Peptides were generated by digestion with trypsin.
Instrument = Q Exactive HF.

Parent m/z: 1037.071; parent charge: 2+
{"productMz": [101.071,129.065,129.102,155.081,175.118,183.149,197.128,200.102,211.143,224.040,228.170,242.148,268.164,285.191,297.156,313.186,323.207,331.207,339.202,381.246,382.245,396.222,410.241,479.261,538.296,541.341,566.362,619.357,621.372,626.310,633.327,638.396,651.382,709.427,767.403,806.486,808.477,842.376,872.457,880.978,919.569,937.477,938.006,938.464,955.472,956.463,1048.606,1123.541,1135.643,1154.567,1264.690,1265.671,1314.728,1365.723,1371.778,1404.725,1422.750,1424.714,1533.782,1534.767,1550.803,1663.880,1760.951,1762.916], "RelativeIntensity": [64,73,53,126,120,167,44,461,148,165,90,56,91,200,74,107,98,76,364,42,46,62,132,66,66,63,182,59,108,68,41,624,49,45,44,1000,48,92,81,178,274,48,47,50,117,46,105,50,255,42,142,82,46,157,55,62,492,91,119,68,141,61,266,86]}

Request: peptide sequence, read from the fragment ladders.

For the precursor at m/z 1037.071 in charge state 2+, the neutral mass is 2072.127 Da.

y ladder, read from the C-terminal end, beginning with water plus a proton (19.018):
y1 175.118: +156.100 = R
y 331.207: +156.089 = possibly R, or G + V
y 541.341: +210.134 = possibly L/I + P
y 638.396: +97.055 = P
y 709.427: +71.031 = A
y 806.486: +97.059 = P
y 919.569: +113.083 = L/I
y 1048.606: +129.037 = E
y 1135.643: +87.037 = S
y 1264.690: +129.047 = E
y 1365.723: +101.033 = T
y 1422.750: +57.027 = G
y 1550.803: +128.053 = Q
y 1663.880: +113.077 = L/I
y 1760.951: +97.071 = P
Subtract the last y ion from the whole peptide (MH+): 312.18 = maybe R + R

Stepping through the b ions from the N-terminus, beginning from a proton (1.007):
b 129.065: +128.058 = possibly Q, or A + G
b 200.102: +71.037 = A
b 313.186: +113.084 = L/I
b 410.241: +97.055 = P
b 651.382: +241.141 = possibly L/I + Q
b 1154.567: +503.185 = a gap that this step does not resolve

What the steps support is [gap 128.058]ALPLQGTESELPAP[gap 210.134][gap 156.089]R; they leave the rest open. L stands for leucine or isoleucine, which have the same mass.

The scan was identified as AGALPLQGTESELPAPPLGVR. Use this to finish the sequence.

128.058: AG, 128.059 by calculation
210.134: PL, 210.137 by calculation
156.089: GV, 156.090 by calculation
Its calculated mass is 2072.127 Da, and the precursor gives 2072.127.

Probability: 99%
Assignments:
- 101.071: a2+
- 129.065: b2+
- 175.118: y1+
- 183.149: internal LP-CO
- 200.102: b3+
- 211.143: internal LP
- 242.148: internal LQ
- 268.164: internal PLG
- 285.191: a4+
- 313.186: b4+
- 331.207: y3+
- 339.202: internal PLQ
- 382.245: a5+
- 396.222: internal PLQG
- 410.241: b5+
- 541.341: y5+
- 621.372: y6-NH3+
- 626.310: internal PLQGTE
- 638.396: y6+
- 651.382: b7+
- 709.427: y7+
- 767.403: y15-NH3++
- 806.486: y8+
- 872.457: y17-NH3++
- 880.978: y17++
- 919.569: y9+
- 1048.606: y10+
- 1135.643: y11+
- 1154.567: b12+
- 1264.690: y12+
- 1365.723: y13+
- 1404.725: y14-H2O+
- 1422.750: y14+
- 1533.782: y15-NH3+
- 1550.803: y15+
- 1663.880: y16+
- 1760.951: y17+